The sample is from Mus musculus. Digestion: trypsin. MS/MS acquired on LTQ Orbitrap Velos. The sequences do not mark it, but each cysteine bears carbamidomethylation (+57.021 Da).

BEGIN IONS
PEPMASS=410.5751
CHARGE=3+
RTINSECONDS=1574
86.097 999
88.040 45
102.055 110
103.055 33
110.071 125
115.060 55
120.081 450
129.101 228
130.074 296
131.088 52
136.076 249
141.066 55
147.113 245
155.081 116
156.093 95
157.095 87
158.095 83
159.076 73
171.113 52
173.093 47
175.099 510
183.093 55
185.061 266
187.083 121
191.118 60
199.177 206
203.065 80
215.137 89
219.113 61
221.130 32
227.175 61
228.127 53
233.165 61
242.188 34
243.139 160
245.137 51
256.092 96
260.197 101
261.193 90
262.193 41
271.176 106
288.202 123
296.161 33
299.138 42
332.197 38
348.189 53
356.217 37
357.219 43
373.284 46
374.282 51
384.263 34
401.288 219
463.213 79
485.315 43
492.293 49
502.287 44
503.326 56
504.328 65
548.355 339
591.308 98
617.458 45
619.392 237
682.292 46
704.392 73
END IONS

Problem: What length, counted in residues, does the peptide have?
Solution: 11 amino acid residues.

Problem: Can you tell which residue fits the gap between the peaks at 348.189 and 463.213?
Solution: A residue mass of 115.027, that of aspartate (D), matches the observed gap of 115.024.

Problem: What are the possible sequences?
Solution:
- LLGELLKDNSK | 0.99

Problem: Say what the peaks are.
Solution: 147.11 [y1] | 348.19 [y3] | 463.21 [y4] | 591.31 [y5] | 296.16 [y5 2+] | 704.39 [y6] | 227.18 [b2] | 129.10 [y1-H2O] | 199.18 [a2] | 356.22 [int(ELL)] | 86.10 [immonium L/I] | 88.04 [immonium D] | 102.06 [immonium E]

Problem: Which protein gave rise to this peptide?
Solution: Transaldolase (Taldo1, Q93092), residues 259 to 269.